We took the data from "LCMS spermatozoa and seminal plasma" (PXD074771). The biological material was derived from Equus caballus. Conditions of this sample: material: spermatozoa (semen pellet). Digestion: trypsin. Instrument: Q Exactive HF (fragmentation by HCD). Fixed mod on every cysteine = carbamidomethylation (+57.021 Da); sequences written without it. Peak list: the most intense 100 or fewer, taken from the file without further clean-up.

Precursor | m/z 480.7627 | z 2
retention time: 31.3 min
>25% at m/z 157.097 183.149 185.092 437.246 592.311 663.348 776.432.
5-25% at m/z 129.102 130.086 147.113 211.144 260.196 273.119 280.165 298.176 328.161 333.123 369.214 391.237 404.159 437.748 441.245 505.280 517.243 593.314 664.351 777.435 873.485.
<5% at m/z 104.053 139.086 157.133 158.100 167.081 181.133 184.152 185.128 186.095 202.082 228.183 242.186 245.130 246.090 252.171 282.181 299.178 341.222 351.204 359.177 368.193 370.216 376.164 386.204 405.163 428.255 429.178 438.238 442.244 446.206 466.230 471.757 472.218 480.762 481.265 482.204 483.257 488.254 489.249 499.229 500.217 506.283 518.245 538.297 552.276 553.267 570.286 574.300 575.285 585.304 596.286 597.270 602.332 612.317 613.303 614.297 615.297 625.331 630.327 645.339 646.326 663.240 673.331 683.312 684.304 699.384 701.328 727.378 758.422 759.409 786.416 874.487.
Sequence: SPLASNMLK
Match confidence: 99%
Next best: none close
PTMs: none | Formula: C41H73N11O13S | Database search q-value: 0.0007
Ions assigned: 104.053 [M immonium], 129.102 [y1-H2O], 130.086 [y1-NH3], 147.113 [y1], 157.097 [a2], 157.133 [int. LA-CO], 158.100 [a2 isotope], 167.081 [b2-H2O], 183.149 [int. PL-CO], 184.152 [int. PL-CO isotope], 185.092 [b2], 185.128 [int. LA], 186.095 [b2 isotope], 202.082 [int. SN], 211.144 [int. PL], 242.186 [y2-H2O], 245.130 [int. ML], 246.090 [int. NM], 260.196 [y2], 273.119 [int. ASN], 280.165 [b3-H2O], 282.181 [int. PLA], 298.176 [b3], 299.178 [b3 isotope], 333.123 [int. SNM], 351.204 [b4-H2O], 359.177 [int. NML], 369.214 [b4], 370.216 [b4 isotope], 386.204 [int. LASN], 391.237 [y3], 404.159 [int. ASNM], 405.163 [int. ASNM isotope], 437.246 [y8^2], 437.748 [y8^2 isotope], 438.238 [b5-H2O], 446.206 [int. SNML], 471.757 [precursor-H2O^2], 480.762 [precursor^2], 481.265 [precursor^2 isotope], 483.257 [int. PLASN], 488.254 [y4-NH3], 505.280 [y4], 506.283 [y4 isotope], 552.276 [b6-H2O], 570.286 [b6], 574.300 [y5-H2O], 575.285 [y5-NH3], 592.311 [y5], 593.314 [y5 isotope], 614.297 [int. PLASNM], 615.297 [int. PLASNM isotope], 645.339 [y6-H2O], 646.326 [y6-NH3], 663.348 [y6], 664.351 [y6 isotope], 673.331 [a7], 683.312 [b7-H2O], 684.304 [b7-NH3], 701.328 [b7], 758.422 [y7-H2O], 759.409 [y7-NH3], 776.432 [y7], 777.435 [y7 isotope], 873.485 [y8], 874.487 [y8 isotope]